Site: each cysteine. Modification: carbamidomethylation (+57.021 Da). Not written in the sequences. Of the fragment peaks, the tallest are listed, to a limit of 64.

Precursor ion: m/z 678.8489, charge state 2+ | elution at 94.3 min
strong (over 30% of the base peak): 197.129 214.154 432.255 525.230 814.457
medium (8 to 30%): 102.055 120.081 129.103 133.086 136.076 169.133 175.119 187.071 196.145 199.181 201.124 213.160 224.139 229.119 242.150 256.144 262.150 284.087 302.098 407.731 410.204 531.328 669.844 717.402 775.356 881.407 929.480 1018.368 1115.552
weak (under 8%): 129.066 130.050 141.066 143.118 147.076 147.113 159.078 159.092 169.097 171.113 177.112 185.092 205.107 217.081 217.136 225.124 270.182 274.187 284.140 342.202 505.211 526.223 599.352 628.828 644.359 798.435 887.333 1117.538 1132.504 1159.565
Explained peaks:
mz,ion
175.119,y(1) +R
262.150,y(2) +S
432.255,y(4) +GI
531.328,y(5) +V
717.402,y(6) +W
814.457,y(7) +P
407.731,y(7)++
929.480,y(8) +D
1115.552,y(10) +GE
242.150,b(2) +QL
224.139,b(2)-H2O
225.124,b(2)-NH3
410.204,b(4)-H2O
525.230,b(5)-H2O
214.154,a(2)
669.844,precursor-H2O++
143.118,internal LG-CO
159.078,internal GE-CO
171.113,internal LG
187.071,internal GE
201.124,internal IS
256.144,internal PW-CO
270.182,internal VGI
284.087,internal GED-H2O
284.140,internal PW
302.098,internal GED
102.055,E immonium
159.092,W immonium
ID: QLGEDPWVGISR
Estimated confidence: 0.99
Elemental formula: C60H93N17O19
Calculated monoisotopic mass: 1355.6834 Da
Precursor error: -0.1 ppm
Explained intensity: 64%
Cleavages seen: 8 of 11
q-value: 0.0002
Neutral mass: 1355.683 Da

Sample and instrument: The proteins had been digested by trypsin. Instrument and fragmentation method: Q Exactive HF, HCD.